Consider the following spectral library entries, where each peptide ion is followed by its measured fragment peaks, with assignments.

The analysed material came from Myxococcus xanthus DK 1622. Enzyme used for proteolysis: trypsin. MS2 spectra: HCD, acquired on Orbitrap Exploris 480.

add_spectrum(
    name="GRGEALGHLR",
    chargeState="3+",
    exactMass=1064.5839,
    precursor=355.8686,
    mz=[251.151, 267.000, 268.000, 268.978, 270.154, 271.178, 272.154, 278.665, 284.971, 285.010, 288.204, 290.156, 298.186, 299.062, 304.163, 308.172, 328.844, 338.184, 349.191, 349.864, 372.200, 375.705, 391.195, 400.194, 414.232, 417.727, 425.262, 427.245, 436.724, 443.236, 445.221, 447.237, 465.252, 471.231, 482.284, 504.278, 515.257, 528.241, 529.272, 556.322, 561.267, 584.318, 595.367, 596.359, 611.326, 613.340, 641.336, 673.441, 899.681],
    y=[3, 7, 6, 13, 4, 3, 15, 9, 6, 100, 31, 3, 8, 5, 5, 4, 4, 6, 6, 10, 6, 5, 7, 34, 4, 5, 24, 4, 6, 20, 4, 6, 5, 81, 89, 4, 4, 4, 3, 8, 4, 8, 12, 4, 4, 5, 20, 3, 3],
    ion=["HL internal", "", "", "", "", "y_2-NH3", "", "", "", "", "y_2", "", "y_5++", "", "", "LGH internal", "", "", "", "prec-H2O+++", "a_4", "", "", "b_4", "", "", "y_3", "", "", "a_5", "", "", "y_4-NH3", "b_5", "y_4", "", "", "", "", "a_6", "", "b_6", "y_5", "", "", "a_7", "b_7", "", ""]
)
Assignment confidence: 0.99